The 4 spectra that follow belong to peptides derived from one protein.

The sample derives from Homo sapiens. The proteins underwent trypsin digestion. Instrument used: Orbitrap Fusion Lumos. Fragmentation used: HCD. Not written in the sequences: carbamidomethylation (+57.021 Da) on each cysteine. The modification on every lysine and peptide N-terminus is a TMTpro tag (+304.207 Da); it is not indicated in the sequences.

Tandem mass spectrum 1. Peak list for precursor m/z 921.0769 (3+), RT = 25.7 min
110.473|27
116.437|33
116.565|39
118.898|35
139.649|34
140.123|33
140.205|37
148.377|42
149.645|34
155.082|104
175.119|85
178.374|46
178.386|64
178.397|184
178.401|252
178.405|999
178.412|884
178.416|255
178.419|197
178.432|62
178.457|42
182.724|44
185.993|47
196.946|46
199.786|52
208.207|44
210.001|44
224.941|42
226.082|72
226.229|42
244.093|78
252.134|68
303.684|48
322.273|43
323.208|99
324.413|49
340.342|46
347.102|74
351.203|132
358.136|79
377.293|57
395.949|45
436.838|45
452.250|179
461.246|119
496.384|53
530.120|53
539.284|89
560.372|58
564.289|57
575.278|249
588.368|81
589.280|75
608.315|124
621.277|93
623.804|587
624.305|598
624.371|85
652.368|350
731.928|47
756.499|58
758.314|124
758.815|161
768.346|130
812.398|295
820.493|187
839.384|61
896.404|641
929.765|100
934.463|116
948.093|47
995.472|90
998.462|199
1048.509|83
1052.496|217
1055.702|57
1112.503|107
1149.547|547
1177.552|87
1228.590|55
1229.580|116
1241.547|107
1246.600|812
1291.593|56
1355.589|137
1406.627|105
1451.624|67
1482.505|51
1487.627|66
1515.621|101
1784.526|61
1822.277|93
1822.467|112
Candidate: M(ox)SICGENENCPPGVGACFGQTR (0.99)
What each peak is:
* 155.082 = PG internal
* 175.119 = y1
* 226.082 = EN-H2O internal
* 244.093 = EN internal
* 252.134 = PPG internal
* 347.102 = CGE internal
* 351.203 = PPGV internal
* 358.136 = NEN internal
* 452.250 = b1
* 461.246 = y4
* 539.284 = b2
* 575.278 = y11^2
* 588.368 = b3-CH4SO
* 608.315 = y5
* 623.804 = y12^2
* 624.305 = y12^2 iso1
* 624.371 = a3
* 652.368 = b3
* 768.346 = y6
* 812.398 = b4
* 839.384 = y7
* 896.404 = y8
* 934.463 = b6-CH4SO
* 995.472 = y9
* 998.462 = b6
* 1048.509 = b7-CH4SO
* 1052.496 = y10
* 1112.503 = b7
* 1149.547 = y11
* 1177.552 = b8-CH4SO
* 1228.590 = y12-H2O
* 1229.580 = y12-NH3
* 1241.547 = b8
* 1246.600 = y12
* 1291.593 = b9-CH4SO
* 1355.589 = b9
* 1406.627 = y13
* 1451.624 = b10-CH4SO
* 1487.627 = a10
* 1515.621 = b10

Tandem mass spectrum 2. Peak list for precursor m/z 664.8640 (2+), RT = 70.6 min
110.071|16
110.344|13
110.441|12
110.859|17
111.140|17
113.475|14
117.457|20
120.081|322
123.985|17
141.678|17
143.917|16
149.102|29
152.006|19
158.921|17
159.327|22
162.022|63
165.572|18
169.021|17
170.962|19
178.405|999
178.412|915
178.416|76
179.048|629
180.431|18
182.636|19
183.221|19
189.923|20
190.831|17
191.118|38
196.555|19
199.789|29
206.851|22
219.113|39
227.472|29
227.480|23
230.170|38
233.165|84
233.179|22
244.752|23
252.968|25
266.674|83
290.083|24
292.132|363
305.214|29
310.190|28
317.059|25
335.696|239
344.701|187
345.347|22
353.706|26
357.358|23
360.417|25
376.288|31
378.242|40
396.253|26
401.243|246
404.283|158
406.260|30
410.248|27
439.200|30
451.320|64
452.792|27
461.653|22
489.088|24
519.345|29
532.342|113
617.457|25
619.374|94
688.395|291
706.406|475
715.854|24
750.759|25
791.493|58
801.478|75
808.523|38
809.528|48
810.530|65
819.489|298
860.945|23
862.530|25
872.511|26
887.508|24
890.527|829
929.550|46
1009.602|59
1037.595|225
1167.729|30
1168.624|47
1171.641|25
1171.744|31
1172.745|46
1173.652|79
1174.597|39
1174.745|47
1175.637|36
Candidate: VQSSIAFLC (0.99)
What each peak is:
* 120.081 = imm F
* 179.048 = y1
* 191.118 = AF-CO internal
* 219.113 = AF internal
* 292.132 = y2
* 305.214 = cleaved tag
* 376.288 = a1
* 404.283 = b1
* 439.200 = y3
* 532.342 = b2
* 619.374 = b3
* 688.395 = b4-H2O
* 706.406 = b4
* 791.493 = a5
* 801.478 = b5-H2O
* 819.489 = b5
* 862.530 = a6
* 872.511 = b6-H2O
* 890.527 = b6
* 1009.602 = a7
* 1037.595 = b7

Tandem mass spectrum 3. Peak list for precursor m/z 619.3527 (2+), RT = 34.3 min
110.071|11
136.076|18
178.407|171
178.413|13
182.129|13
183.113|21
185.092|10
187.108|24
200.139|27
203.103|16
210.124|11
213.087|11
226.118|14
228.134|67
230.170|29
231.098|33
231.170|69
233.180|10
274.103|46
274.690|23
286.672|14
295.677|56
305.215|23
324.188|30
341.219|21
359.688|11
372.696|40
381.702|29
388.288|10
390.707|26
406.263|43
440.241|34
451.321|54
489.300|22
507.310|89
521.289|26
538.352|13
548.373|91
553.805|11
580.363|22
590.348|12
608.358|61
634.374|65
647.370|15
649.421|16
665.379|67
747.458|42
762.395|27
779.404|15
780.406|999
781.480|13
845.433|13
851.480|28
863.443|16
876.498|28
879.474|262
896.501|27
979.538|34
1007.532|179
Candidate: TTTGDVQVL (0.99)
What each peak is:
* 185.092 = TT-H2O internal
* 200.139 = VQ-CO internal
* 203.103 = TT internal
* 228.134 = VQ internal
* 231.170 = y2
* 274.103 = TGD internal
* 305.215 = cleaved tag
* 341.219 = y3-H2O
* 406.263 = b1
* 489.300 = b2-H2O
* 507.310 = b2
* 580.363 = a3
* 590.348 = b3-H2O
* 608.358 = b3
* 647.370 = b4-H2O
* 665.379 = b4
* 762.395 = b5-H2O
* 780.406 = b5
* 851.480 = a6
* 879.474 = b6
* 979.538 = a7
* 1007.532 = b7

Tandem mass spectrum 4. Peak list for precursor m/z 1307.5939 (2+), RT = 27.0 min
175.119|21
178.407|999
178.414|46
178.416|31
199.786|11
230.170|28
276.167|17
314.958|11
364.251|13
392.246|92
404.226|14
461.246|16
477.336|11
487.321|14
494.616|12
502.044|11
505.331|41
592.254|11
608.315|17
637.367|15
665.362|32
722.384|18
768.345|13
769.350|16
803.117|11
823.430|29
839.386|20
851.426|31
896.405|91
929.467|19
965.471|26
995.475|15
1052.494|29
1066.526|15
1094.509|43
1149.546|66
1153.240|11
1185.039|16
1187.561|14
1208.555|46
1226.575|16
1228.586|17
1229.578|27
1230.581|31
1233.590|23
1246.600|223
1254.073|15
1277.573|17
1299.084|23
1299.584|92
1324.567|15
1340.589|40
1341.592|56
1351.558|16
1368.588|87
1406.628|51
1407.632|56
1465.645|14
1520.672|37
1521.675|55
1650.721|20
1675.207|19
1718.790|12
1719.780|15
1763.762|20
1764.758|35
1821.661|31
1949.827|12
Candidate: SICGENENCPPGVGACFGQTR (0.99)
What each peak is:
* 175.119 = y1
* 276.167 = y2
* 364.251 = a1
* 392.246 = b1
* 404.226 = y3
* 461.246 = y4
* 477.336 = a2
* 487.321 = b2-H2O
* 505.331 = b2
* 608.315 = y5
* 637.367 = a3
* 665.362 = b3
* 722.384 = b4
* 768.345 = y6
* 823.430 = a5
* 839.386 = y7
* 851.426 = b5
* 896.405 = y8
* 965.471 = b6
* 995.475 = y9
* 1052.494 = y10
* 1094.509 = b7
* 1149.546 = y11
* 1208.555 = b8
* 1228.586 = y12-H2O
* 1229.578 = y12-NH3
* 1230.581 = y12-NH3 iso1
* 1246.600 = y12
* 1299.084 = precursor-NH3^2
* 1340.589 = a9
* 1341.592 = a9 iso1
* 1351.558 = b9-NH3
* 1368.588 = b9
* 1406.628 = y13
* 1407.632 = y13 iso1
* 1465.645 = b10
* 1520.672 = y14
* 1521.675 = y14 iso1
* 1718.790 = b13
* 1719.780 = b13 iso1
* 1763.762 = y16
* 1764.758 = y16 iso1
* 1949.827 = y18

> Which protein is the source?
Cation-independent mannose-6-phosphate receptor (IGF2R, P11717).